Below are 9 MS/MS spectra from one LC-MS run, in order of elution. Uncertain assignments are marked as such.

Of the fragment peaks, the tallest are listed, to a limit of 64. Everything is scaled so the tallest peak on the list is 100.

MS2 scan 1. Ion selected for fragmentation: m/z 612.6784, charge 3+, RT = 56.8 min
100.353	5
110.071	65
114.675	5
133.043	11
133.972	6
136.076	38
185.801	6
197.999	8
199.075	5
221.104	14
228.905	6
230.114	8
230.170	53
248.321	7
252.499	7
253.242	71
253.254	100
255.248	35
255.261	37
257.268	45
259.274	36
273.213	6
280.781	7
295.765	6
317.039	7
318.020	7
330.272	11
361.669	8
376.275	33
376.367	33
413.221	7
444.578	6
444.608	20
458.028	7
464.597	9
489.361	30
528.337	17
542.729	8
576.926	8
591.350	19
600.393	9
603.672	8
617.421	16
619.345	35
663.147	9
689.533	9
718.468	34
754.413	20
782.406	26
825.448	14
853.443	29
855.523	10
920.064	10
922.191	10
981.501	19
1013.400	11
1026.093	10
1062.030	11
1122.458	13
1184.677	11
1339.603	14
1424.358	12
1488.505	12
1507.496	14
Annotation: 376.275 is y1 | 489.361 is y2 | 617.421 is y3 | 718.468 is y4 | 855.523 is y5 | 619.345 is b3 | 782.406 is b4 | 853.443 is b5 | 981.501 is b6 | 600.393 is y3-NH3 | 330.272 is a1 | 591.350 is a3 | 754.413 is a4 | 825.448 is a5 | 110.071 is imm. H | 133.043 is imm. C(cam) | 136.076 is imm. Y | 230.170 is intact tag
Leading candidate: K(tmt)TC(cam)YAQHTQIK(tmt)
Assignment confidence: strong, 90%
Backbone bonds with an ion: 8 of 10
Organism: Mytilus galloprovincialis
Observed mass: 1835.013 Da
Residues whose order the peaks leave open: K1-C3

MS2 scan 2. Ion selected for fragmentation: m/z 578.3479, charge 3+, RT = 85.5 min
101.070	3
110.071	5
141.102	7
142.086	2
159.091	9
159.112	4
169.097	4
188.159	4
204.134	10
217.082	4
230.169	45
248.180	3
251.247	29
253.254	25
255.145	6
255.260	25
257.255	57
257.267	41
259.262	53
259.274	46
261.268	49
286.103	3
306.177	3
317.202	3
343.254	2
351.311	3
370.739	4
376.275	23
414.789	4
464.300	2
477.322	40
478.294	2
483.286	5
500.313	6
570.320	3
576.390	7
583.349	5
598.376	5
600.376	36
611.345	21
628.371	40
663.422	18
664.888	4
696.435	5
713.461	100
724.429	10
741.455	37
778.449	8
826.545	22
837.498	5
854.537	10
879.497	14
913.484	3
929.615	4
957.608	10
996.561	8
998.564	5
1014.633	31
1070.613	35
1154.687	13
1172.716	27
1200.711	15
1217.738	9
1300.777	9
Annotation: 376.275 is y1 | 477.322 is y2 | 576.390 is y3 | 663.422 is y4 | 778.449 is y5 | 879.497 is y6 | 500.313 is b3 | 628.371 is b4 | 741.455 is b5 | 854.537 is b6 | 478.294 is b7++ | 1070.613 is b8 | 483.286 is b3-NH3 | 611.345 is b4-NH3 | 306.177 is b4-NH3++ | 724.429 is b5-NH3 | 570.320 is b9-H2O++ | 600.376 is a4 | 713.461 is a5 | 826.545 is a6 | 101.070 is imm. Q | 230.169 is intact tag
Leading candidate: (tmt)-RGGQLITDSVTK(tmt)
Assignment confidence: moderate, 75%
Could also be: none of these - very weak, 25%
Observed mass: 1732.022 Da

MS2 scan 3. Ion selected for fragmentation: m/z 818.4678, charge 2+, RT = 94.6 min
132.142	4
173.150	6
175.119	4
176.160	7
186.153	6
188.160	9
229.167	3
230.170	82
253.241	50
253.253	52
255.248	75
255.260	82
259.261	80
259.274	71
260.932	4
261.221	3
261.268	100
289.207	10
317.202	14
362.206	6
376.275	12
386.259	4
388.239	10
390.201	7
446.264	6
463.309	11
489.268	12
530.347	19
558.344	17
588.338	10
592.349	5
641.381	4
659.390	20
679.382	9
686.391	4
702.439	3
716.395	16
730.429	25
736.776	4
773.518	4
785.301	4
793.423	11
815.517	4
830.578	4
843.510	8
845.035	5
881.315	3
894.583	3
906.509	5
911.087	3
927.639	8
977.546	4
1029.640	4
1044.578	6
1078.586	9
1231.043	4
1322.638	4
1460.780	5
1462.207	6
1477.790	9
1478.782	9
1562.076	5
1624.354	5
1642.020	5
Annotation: 376.275 is y1 | 463.309 is y2 | 592.349 is y3 | 679.382 is y4 | 793.423 is y5 | 906.509 is y6 | 977.546 is y7 | 1078.586 is y8 | 317.202 is b1 | 388.239 is b2 | 558.344 is b4 | 659.390 is b5 | 730.429 is b6 | 843.510 is b7 | 1044.578 is b9 | 641.381 is b5-H2O | 289.207 is a1 | 530.347 is a4 | 815.517 is a7 | 230.170 is intact tag
Leading candidate: (tmt)-SAGITALNSESK(tmt)
Assignment confidence: very strong, 99%
Backbone bonds with an ion: 10 of 11
Organism: Mytilus galloprovincialis
Observed mass: 1634.921 Da
Cleavage: one end was not made by the enzyme
Residues whose order the peaks leave open: G3-I4

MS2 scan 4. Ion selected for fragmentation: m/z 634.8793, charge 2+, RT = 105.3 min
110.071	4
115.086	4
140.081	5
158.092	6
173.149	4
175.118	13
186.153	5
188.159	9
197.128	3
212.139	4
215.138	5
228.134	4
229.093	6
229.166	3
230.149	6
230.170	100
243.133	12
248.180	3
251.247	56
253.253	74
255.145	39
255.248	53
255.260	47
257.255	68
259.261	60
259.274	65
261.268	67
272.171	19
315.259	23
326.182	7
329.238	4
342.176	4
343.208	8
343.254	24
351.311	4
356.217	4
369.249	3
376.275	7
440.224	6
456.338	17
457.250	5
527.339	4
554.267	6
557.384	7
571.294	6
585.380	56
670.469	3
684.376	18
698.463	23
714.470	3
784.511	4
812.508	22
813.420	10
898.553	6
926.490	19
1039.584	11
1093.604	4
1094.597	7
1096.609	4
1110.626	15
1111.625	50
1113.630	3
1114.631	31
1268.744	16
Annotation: 175.118 is y1 | 272.171 is y2 | 343.208 is y3 | 457.250 is y4 | 571.294 is y5 | 684.376 is y6 | 813.420 is y7 | 343.254 is b1 | 456.338 is b2 | 585.380 is b3 | 698.463 is b4 | 812.508 is b5 | 158.092 is y1-NH3 | 255.145 is y2-NH3 | 326.182 is y3-NH3 | 440.224 is y4-NH3 | 554.267 is y5-NH3 | 315.259 is a1 | 557.384 is a3 | 670.469 is a4 | 784.511 is a5 | 1268.744 is precursor | 342.176 is INN internal | 356.217 is LEI internal | 230.170 is intact tag
Leading candidate: (tmt)-ILEINNAPR
Assignment confidence: very strong, 99%
Backbone bonds with an ion: 8 of 8
Organism: Mytilus galloprovincialis
Observed mass: 1267.744 Da
Cleavage: one end was not made by the enzyme
Residues whose order the peaks leave open: none

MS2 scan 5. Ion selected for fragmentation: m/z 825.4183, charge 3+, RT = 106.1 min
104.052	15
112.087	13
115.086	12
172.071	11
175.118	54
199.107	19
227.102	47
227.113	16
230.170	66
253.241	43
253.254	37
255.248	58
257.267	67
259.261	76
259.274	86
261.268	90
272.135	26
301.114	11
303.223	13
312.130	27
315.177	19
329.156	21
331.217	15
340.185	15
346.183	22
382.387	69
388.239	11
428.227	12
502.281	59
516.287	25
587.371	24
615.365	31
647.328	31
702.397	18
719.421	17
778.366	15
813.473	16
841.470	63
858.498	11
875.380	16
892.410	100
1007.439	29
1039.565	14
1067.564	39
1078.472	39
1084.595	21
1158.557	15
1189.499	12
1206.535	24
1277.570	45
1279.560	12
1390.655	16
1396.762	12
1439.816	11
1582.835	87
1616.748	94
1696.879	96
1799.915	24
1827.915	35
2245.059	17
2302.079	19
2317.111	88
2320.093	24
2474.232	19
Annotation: 175.118 is y1 | 346.183 is y3 | 516.287 is y5 | 647.328 is y6 | 778.366 is y7 | 892.410 is y8 | 1007.439 is y9 | 1078.472 is y10 | 1206.535 is y11 | 1277.570 is y12 | 1390.655 is y13 | 1616.748 is y15 | 331.217 is b1 | 388.239 is b2 | 502.281 is b3 | 615.365 is b4 | 702.397 is b5 | 858.498 is b6 | 1084.595 is b8 | 1396.762 is b11 | 1582.835 is b13 | 1696.879 is b14 | 1827.915 is b15 | 272.135 is y2-NH3 | 329.156 is y3-NH3 | 428.227 is y4-NH3 | 875.380 is y8-NH3 | 1189.499 is y11-NH3 | 841.470 is b6-NH3 | 1067.564 is b8-NH3 | 303.223 is a1 | 587.371 is a4 | 1799.915 is a15 | 2474.232 is precursor | 172.071 is GN internal | 199.107 is PE-CO internal | 227.102 is PE internal | 301.114 is ADN internal | 340.185 is PEI internal | 104.052 is imm. M | 112.087 is imm. R-NH3 | 230.170 is intact tag
Leading candidate: (tmt)-TGNLSRPEIAQADNMMAVGNR
Assignment confidence: very strong, 99%
Backbone bonds with an ion: 17 of 20
Organism: Mytilus galloprovincialis
Observed mass: 2473.233 Da
Cleavage: one end was not made by the enzyme
Residues whose order the peaks leave open: P7-E8, A17-V18, G19-N20

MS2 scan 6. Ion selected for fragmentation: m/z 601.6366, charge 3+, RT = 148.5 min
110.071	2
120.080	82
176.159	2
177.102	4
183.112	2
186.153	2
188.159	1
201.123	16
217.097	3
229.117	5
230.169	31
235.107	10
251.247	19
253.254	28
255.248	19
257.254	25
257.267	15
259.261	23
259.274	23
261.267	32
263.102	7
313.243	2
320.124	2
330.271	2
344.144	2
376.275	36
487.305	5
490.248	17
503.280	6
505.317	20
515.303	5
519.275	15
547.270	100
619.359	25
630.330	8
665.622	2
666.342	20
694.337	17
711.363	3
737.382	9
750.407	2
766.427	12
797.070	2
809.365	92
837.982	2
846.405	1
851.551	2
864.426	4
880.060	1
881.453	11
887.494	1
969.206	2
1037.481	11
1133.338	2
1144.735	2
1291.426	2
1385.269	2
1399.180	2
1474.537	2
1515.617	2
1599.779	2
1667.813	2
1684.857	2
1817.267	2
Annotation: 376.275 is y1 | 505.317 is y2 | 619.359 is y3 | 766.427 is y4 | 881.453 is y5 | 490.248 is b2 | 547.270 is b3 | 694.337 is b4 | 809.365 is b5 | 1037.481 is b7 | 487.305 is y2-H2O | 864.426 is y5-NH3 | 519.275 is a3 | 666.342 is a4 | 201.123 is DL-CO internal | 229.117 is DL internal | 235.107 is FD-CO internal | 263.102 is FD internal | 320.124 is GFD internal | 344.144 is DLD internal | 120.080 is imm. F | 230.169 is intact tag
Leading candidate: (tmt)-YN(-nh3)GFDLDFNEK(tmt)
Assignment confidence: moderate, 75%
Could also be: none of these - very weak, 25%
Observed mass: 1801.888 Da

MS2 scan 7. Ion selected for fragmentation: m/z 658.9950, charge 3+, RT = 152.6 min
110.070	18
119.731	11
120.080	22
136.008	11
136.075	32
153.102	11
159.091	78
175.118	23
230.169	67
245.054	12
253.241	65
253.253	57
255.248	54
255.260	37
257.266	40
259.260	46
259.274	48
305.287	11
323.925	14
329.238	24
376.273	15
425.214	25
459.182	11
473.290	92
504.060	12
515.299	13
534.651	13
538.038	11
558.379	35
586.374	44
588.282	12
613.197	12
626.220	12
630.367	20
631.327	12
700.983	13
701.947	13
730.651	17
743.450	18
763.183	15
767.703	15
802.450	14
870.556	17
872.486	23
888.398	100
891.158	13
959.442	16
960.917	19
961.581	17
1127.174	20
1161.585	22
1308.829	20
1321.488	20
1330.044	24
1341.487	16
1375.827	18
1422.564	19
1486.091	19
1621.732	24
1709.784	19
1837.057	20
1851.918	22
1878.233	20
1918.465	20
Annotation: 175.118 is y1 | 425.214 is y3 | 588.282 is y4 | 888.398 is y7 | 329.238 is b1 | 473.290 is b3 | 586.374 is b4 | 802.450 is b6 | 558.379 is a4 | 136.075 is imm. Y | 159.091 is imm. W | 230.169 is intact tag
Leading candidate: (tmt)-VGSITDN(deam)GLGGWYSYR
Assignment confidence: strong, 90%
Backbone bonds with an ion: 8 of 15
Observed mass: 1973.963 Da
Residues whose order the peaks leave open: G2-S3, T5-D6, N7-L9, G10-W12, S14-Y15

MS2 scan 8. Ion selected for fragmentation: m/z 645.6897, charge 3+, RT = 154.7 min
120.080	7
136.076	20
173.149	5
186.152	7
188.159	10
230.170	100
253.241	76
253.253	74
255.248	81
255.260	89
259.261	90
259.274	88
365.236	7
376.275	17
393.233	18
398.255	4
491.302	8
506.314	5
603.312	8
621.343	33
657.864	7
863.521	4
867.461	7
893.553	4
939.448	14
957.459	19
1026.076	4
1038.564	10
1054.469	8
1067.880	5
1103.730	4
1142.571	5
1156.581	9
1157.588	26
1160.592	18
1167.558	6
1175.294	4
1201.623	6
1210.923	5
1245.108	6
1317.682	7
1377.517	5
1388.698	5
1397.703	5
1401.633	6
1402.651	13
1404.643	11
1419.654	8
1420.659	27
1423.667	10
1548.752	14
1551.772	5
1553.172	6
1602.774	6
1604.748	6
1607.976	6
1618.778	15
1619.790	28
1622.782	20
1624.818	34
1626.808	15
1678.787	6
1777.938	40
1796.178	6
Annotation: 376.275 is y1 | 1038.564 is y8 | 657.864 is y10++ | 393.233 is b1 | 506.314 is b2 | 621.343 is b3 | 365.236 is a1 | 136.076 is imm. Y | 230.170 is intact tag
Leading candidate: (tmt)-YLDLYGAGQLVDK(tmt) plus a sodium ion in place of a proton (+21.982 Da), site not determined
Assignment confidence: very weak, 35%
Could also be: none of these - moderate, 65%
Observed mass: 1934.047 Da

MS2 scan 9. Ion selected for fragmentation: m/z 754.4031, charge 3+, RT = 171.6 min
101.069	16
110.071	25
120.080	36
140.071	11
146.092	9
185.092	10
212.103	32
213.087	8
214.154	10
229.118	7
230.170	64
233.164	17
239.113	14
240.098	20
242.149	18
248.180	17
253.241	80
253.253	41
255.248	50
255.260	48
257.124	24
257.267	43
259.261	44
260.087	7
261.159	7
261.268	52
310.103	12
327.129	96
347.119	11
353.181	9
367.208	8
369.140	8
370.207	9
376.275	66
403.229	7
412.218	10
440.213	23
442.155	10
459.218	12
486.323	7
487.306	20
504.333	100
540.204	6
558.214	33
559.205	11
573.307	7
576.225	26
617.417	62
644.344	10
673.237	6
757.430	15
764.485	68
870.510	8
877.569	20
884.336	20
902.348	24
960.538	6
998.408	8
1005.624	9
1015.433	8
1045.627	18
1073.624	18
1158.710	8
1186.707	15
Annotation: 376.275 is y1 | 504.333 is y2 | 617.417 is y3 | 764.485 is y4 | 877.569 is y5 | 1005.624 is y6 | 576.225 is b6 | 902.348 is b9 | 1015.433 is b10 | 486.323 is y2-H2O | 487.306 is y2-NH3 | 212.103 is b2-H2O | 213.087 is b2-NH3 | 558.214 is b6-H2O | 884.336 is b9-H2O | 998.408 is b10-NH3 | 101.069 is a1 | 260.087 is SGD internal | 327.129 is DPN internal | 347.119 is SSGD internal | 370.207 is IQQ internal | 440.213 is PNDL internal | 442.155 is DPND internal | 120.080 is imm. F | 230.170 is intact tag
Leading candidate: QTSSGDPNDLIQQLFIQK(tmt)
Assignment confidence: very strong, 99%
Backbone bonds with an ion: 9 of 17
Organism: Mytilus galloprovincialis
Observed mass: 2260.187 Da
Residues whose order the peaks leave open: Q1-D6, P7-D9, I11-Q12

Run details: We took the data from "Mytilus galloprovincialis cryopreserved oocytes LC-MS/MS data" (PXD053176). Organism(s): Mytilus galloprovincialis. The sample: material: oocytes; multiplexed conditions: seawater control, DMSO 1.5 M, ethylene glycol 1.5 M, each cryoprotectant with flash freezing or monitored slow freezing; fraction: 5. Digestion protease: trypsin. Spectrometer: LTQ Orbitrap Elite.